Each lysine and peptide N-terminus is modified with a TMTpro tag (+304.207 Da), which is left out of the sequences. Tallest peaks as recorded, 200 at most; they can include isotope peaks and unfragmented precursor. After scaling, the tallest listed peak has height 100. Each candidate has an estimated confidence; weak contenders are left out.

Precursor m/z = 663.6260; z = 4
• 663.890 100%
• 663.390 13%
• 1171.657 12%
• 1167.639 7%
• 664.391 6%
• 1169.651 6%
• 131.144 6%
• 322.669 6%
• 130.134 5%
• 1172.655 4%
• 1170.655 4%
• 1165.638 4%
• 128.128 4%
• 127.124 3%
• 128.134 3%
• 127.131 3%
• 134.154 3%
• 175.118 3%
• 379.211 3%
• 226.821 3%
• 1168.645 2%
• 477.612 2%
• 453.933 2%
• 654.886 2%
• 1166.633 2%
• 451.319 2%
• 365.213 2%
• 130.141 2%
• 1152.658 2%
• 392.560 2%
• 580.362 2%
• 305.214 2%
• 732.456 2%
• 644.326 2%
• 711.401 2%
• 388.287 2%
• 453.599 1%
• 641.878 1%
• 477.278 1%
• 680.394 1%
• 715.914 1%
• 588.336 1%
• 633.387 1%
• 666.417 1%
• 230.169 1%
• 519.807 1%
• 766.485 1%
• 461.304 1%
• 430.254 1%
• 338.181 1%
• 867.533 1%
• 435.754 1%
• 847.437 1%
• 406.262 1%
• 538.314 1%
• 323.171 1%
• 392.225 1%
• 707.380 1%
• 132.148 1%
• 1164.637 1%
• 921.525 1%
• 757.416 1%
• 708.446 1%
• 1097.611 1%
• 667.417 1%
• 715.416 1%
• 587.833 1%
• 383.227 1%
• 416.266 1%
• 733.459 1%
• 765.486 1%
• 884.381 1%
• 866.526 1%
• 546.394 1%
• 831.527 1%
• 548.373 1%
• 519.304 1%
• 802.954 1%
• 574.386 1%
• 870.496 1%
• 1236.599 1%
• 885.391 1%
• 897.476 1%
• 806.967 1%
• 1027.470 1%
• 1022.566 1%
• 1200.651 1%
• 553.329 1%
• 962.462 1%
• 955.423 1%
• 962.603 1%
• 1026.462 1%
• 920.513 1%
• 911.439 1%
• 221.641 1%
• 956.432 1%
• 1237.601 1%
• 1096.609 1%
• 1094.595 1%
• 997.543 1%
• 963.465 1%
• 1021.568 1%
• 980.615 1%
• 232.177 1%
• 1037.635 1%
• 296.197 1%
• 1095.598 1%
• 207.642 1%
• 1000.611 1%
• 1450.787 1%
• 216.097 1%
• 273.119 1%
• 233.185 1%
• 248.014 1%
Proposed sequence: HSDIILKPLDGM[Oxidation]GGASIFR 99%
Modified residues: oxidation on M12
Molecular formula: C106[13C]14H197N27[15N]4O33S
Theoretical neutral mass: 2650.4762 Da
Precursor error: -0.5 ppm
Matched intensity: 21%
Bonds covered: 10 of 18
Observed mass: 2650.475 Da
Residues whose order the peaks leave open: S2-D3, L6-K7, P8-L9, G11-M12, G13-I17
Ions assigned: 127.124 [reporter], 127.131 [reporter], 128.128 [reporter], 128.134 [reporter], 130.134 [reporter], 130.141 [reporter], 131.144 [reporter], 132.148 [reporter], 134.154 [reporter], 175.118 [y1], 216.097 [internal-GAS], 221.641 [b1++], 273.119 [internal-GGAS], 305.214 [tag ion], 322.669 [b3++], 323.171 [b3++ 13C], 379.211 [b4++], 435.754 [b5++], 644.326 [b3], 707.380 [y7], 708.446 [b7++], 757.416 [b4], 847.437 [y9-CH4SO], 870.496 [b5], 911.439 [y9], 962.462 [y10-CH4SO], 963.465 [y10-CH4SO 13C], 1021.568 [b14-NH3++], 1026.462 [y10], 1096.609 [y18-H2O++], 1165.638 [b17++], 1236.599 [y12], 1237.601 [y12 13C]
Probable co-eluting peptide: ASLGVVMAAGGYPGDYR/3 at m/z 663.35, with 338.181 [y2], 633.387 [b4], 732.456 [b5], 831.527 [b6], 955.423 [y9]

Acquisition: Protein digestion was performed with trypsin. Instrument: Orbitrap Fusion Lumos.